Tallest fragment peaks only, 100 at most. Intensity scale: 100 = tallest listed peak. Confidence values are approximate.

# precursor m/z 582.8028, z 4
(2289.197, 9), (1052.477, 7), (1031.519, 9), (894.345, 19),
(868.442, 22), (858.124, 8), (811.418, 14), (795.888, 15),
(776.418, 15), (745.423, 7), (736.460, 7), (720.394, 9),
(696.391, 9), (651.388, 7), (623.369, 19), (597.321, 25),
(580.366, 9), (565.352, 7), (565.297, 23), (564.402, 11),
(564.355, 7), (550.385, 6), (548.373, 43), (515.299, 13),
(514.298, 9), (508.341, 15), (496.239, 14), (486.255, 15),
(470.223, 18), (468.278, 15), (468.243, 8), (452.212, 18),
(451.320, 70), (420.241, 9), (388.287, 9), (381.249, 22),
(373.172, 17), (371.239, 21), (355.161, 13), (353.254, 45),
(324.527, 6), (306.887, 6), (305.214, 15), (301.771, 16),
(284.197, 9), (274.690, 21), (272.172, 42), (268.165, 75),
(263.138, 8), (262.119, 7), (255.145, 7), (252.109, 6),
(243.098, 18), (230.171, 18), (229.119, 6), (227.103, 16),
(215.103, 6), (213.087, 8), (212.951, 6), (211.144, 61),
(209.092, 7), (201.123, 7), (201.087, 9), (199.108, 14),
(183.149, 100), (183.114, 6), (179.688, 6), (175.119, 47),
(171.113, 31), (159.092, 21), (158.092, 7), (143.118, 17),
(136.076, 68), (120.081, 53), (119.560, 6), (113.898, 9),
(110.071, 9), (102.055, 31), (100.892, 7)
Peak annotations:
451.320 → y1
548.373 → y2
274.690 → y2^2+
468.278 → b1
597.321 → b2
696.391 → b3
811.418 → b4
868.442 → b5
102.055 → Imm-E
136.076 → Imm-Y
305.214 → cleaved tag
Peptide candidates:
1) (tmtpro)-YEVDGYVYSAAEEPK(tmtpro), probability 99%
Molecular formula: C94[13C]14H160N18[15N]4O34 | Calculated monoisotopic mass: 2327.1818 Da | Explained intensity: 23% | Cleavages seen: 7 of 14 | Measured neutral mass: 2327.182 Da | Order not fixed by the main ion series: Y6-E13

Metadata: The sample was taken from Arabidopsis thaliana. The study asks how autophagy contributes to acquired thermotolerance in Arabidopsis lacking the HSP70 co-chaperone FES1a. atg7 and atg7 fes1a seedlings were heat-acclimated, exposed to lethal heat stress and allowed to recover for 24 h, with unstressed seedlings as controls, in three biological replicates. Proteomes were compared by TMT quantitative proteomics. Experimental condition: material: seedlings; medium: MS solid medium. Digestion of the proteins employed trypsin. Spectra were acquired by HCD fragmentation; the instrument was Q Exactive HF.